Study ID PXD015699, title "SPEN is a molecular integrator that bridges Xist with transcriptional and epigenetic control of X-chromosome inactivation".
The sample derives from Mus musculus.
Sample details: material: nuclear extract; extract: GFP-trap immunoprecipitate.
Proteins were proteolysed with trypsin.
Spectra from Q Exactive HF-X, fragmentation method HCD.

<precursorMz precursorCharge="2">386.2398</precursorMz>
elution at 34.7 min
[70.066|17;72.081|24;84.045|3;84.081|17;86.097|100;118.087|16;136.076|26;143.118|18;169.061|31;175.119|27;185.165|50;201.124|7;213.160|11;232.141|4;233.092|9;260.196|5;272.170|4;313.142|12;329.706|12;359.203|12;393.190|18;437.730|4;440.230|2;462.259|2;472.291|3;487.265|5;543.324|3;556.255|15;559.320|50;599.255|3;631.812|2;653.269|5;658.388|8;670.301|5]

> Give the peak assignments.
70.066 [imm(P)] | 72.081 [imm(V)] | 86.097 [imm(L/I)] | 175.119 [y1] | 185.165 [a2] | 201.124 [internal SL] | 213.160 [b2] | 359.203 [y3] | 472.291 [y4] | 559.320 [y5] | 658.388 [y6]

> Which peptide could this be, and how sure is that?
  IVSLPSR (0.98)

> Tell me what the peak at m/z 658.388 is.
Peak at m/z 658.388, assigned y6: the last 6 residues (VSLPSR), charge 1+.

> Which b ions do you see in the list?
b2.

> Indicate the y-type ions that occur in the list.
y1, y3, y4, y5 and y6.